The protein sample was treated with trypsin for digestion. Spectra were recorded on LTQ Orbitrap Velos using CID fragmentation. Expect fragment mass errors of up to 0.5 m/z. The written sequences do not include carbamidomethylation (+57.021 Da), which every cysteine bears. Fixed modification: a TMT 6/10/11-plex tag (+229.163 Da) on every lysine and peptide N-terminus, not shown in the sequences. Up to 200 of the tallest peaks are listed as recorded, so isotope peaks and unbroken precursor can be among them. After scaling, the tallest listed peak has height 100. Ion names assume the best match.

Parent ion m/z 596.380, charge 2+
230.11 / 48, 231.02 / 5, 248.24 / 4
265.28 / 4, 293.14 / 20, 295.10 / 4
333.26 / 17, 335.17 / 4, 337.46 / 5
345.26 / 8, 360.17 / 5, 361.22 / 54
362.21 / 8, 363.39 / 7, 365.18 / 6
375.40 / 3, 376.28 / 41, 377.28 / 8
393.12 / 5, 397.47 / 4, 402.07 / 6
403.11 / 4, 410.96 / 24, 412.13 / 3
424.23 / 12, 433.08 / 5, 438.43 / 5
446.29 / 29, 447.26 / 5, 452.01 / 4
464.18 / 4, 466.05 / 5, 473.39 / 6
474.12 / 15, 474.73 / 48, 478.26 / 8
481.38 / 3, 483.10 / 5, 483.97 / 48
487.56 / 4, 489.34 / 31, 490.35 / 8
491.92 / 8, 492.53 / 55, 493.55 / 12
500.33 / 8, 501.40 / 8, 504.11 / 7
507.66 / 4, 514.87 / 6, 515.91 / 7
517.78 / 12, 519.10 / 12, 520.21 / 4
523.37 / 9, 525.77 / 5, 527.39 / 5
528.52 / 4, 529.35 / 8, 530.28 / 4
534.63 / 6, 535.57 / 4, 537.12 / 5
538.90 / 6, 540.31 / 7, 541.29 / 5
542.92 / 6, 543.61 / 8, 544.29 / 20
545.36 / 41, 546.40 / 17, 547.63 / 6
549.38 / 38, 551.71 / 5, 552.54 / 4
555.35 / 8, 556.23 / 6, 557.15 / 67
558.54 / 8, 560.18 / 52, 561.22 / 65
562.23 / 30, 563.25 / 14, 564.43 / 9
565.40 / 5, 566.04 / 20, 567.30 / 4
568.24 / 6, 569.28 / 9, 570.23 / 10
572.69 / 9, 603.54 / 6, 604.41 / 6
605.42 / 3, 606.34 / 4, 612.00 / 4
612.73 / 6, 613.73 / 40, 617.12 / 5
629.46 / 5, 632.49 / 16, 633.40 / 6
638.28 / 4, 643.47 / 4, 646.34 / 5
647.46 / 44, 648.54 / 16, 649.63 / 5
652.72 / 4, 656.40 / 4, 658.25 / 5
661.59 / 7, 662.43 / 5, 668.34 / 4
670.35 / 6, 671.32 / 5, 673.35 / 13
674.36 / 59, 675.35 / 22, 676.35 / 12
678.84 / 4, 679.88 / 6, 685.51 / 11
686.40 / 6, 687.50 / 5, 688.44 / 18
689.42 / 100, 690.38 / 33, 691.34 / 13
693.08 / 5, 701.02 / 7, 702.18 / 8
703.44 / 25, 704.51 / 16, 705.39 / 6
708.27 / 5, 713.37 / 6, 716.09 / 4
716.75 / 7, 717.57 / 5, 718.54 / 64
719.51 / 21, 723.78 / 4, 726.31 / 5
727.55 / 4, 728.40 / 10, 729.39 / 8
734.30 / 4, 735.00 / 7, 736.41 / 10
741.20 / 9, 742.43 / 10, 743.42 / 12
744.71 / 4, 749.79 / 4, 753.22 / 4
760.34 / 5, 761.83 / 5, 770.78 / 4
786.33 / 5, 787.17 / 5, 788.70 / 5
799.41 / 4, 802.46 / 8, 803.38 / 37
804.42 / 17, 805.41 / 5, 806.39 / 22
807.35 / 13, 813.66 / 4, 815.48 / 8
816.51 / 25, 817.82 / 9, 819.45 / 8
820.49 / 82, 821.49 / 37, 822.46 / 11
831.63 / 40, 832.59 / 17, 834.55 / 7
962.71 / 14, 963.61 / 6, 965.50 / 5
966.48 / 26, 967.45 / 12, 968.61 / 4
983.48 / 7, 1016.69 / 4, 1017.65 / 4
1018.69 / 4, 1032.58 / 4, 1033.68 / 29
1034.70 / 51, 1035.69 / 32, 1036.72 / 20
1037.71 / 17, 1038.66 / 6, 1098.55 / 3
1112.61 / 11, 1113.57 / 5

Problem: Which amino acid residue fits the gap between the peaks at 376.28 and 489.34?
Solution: A residue mass of 113.08, that of leucine or isoleucine (L/I), matches the observed gap of 113.06.

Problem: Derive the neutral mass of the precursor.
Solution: The neutral mass is 1190.745 Da, from (m/z − 1.00728) × 2.

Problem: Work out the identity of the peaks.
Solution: y1 = 376.28 | y2 = 489.34 | y4 = 647.46 | y5 = 718.54 | y6 = 831.63 | b1 = 361.22 | b3 = 545.36 | b4 = 632.49 | b5 = 703.44 | b6 = 816.51 | y4-H2O = 629.46 | b3-H2O = 527.39 | b5-H2O = 685.51 | a1 = 333.26 | a2 = 446.29 | b1+i = 362.21 | y1+i = 377.28 | y2+i = 490.35 | b3+i = 546.40 | b4+i = 633.40 | y4+i = 648.54 | b5-H2O+i = 686.40 | y5+i = 719.51 | y6+i = 832.59

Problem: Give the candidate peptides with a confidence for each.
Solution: MIASALK (confident, 99%)

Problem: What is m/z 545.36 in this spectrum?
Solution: m/z 545.36, ion b3, the first 3 residues (MIA), charge 1+.

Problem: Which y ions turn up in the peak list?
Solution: y1, y2, y4, y5 and y6.

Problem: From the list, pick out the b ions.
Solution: b1, b3, b4, b5 and b6.